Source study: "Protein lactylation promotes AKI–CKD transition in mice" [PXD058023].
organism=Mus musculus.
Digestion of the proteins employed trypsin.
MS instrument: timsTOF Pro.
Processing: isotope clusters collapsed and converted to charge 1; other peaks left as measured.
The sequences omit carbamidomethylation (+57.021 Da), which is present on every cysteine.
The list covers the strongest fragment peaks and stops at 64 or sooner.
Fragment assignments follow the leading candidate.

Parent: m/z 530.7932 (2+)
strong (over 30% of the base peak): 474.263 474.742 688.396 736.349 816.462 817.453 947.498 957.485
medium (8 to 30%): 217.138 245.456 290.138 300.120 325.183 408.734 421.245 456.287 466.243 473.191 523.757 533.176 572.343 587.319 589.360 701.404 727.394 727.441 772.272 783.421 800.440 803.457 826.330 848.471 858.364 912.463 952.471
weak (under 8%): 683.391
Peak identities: 688.396: y5, 816.462: y6, 947.498: y7, 474.263: y4, 587.319: b4, 408.734: y6²⁺, 217.138: a2, 683.391: b5-NH3
Proposed peptide: LMQK(hib)LADR
How sure: fairly high
Chemical formula: C45H81N13O14S